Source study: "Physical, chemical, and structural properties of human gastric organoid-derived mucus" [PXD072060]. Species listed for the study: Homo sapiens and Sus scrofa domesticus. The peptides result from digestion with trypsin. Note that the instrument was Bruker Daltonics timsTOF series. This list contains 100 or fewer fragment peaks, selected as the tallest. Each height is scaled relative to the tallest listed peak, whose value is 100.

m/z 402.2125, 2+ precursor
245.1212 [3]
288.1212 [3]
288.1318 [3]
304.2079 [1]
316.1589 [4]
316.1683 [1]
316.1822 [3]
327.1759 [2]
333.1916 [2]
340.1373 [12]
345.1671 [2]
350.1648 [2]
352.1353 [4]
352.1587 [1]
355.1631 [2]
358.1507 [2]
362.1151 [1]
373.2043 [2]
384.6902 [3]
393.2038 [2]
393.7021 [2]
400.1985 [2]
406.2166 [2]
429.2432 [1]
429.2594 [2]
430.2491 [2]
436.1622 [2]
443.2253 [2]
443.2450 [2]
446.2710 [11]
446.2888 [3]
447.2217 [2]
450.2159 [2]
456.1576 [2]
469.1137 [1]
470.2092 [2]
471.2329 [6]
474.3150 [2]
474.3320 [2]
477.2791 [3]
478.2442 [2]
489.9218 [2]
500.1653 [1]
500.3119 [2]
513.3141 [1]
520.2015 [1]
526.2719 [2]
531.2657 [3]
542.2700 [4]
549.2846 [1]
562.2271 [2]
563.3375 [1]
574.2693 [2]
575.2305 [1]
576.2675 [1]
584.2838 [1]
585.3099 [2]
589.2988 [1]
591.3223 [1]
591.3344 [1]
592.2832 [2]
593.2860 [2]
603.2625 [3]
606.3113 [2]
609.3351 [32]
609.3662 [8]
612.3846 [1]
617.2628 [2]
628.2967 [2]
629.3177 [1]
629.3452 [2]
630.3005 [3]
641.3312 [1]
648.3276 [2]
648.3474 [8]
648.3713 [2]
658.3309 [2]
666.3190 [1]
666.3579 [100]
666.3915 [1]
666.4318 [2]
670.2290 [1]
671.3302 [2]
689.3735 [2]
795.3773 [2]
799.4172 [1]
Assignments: [(245.1212, "y2-NH3"), (316.1589, "y3-NH3"), (333.1916, "y3"), (340.1373, "b3-H2O"), (358.1507, "b3"), (393.2038, "precursor-H2O^2"), (393.7021, "precursor-NH3^2"), (429.2432, "y4-NH3"), (446.2710, "y4"), (471.2329, "b4"), (542.2700, "b5"), (591.3223, "y5-H2O"), (609.3351, "y5"), (648.3474, "y6-H2O"), (666.3579, "y6")]
Sequences that fit:
  HGYIASR (confident, 99%)
Modifications: none
Formula: C35H54N12O10
Mass error: +2.3 ppm
Backbone bonds with an ion: 5 of 6
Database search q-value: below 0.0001
Residues the ladder does not order: S6-R7